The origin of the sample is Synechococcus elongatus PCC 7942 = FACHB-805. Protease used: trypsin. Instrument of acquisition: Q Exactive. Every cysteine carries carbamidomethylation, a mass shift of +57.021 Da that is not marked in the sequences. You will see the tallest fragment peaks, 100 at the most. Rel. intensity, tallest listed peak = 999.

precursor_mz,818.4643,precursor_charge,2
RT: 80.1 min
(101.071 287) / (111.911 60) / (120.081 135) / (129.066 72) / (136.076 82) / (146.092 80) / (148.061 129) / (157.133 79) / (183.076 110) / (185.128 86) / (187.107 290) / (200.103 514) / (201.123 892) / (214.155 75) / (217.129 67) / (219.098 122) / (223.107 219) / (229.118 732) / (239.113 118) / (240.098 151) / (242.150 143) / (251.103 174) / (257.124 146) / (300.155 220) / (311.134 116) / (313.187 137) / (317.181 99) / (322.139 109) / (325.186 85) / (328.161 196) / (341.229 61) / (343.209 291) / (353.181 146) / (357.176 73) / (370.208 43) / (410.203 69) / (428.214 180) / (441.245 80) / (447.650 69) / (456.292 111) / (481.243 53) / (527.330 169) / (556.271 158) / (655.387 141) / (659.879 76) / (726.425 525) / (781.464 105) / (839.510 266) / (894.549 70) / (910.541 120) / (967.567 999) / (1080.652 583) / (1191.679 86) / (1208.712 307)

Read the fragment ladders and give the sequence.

Precursor m/z = 818.4643, charge = 2+, neutral mass = 1634.914 Da.

Series: y; read from: C-terminus; start: water plus a proton (19.018):
y2 187.107: +168.089 = possibly A + P
y3 343.209: +156.102 = R
y4 456.292: +113.083 = L/I
y5 527.330: +71.038 = A
y6 655.387: +128.057 = Q
y7 726.425: +71.038 = A
y8 839.510: +113.085 = L/I
y9 910.541: +71.031 = A
y10 967.567: +57.026 = G
y11 1080.652: +113.085 = L/I
y12 1208.712: +128.060 = Q
End of the y ladder to MH+: 427.21 = an unread stretch

b series, read from the N-terminus, starting from a proton (1.007):
b2 229.118: +228.111 = possibly D + L/I, or E + V, or M + P
b3 300.155: +71.037 = A
b4 428.214: +128.059 = Q
b5 556.271: +128.057 = Q

From these steps alone: [228.111 Da]AQQLGALAQALR[168.089 Da]. L stands for leucine or isoleucine, which have the same mass.

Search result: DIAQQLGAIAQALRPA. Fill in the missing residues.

228.111 = DI (calculated 228.111)
168.089 = PA (calculated 168.090)
Calculated mass 1634.910 Da; observed 1634.914 Da.

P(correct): 99%
What each peak is: 187.107 y2, 343.209 y3, 456.292 y4, 527.330 y5, 655.387 y6, 726.425 y7, 839.510 y8, 910.541 y9, 967.567 y10, 1080.652 y11, 1208.712 y12, 229.118 b2, 300.155 b3, 428.214 b4, 556.271 b5, 1191.679 y12-NH3, 410.203 b4-H2O, 201.123 a2, 129.066 int(GA), 157.133 int(IA-CO), 185.128 int(IA), 200.103 int(AQ), 214.155 int(QL-CO), 242.150 int(QL), 257.124 int(QQ), 313.187 int(IAQ), 328.161 int(AQQ), 341.229 int(ALR), 370.208 int(QQL), 441.245 int(IAQQ), 101.071 imm(Q)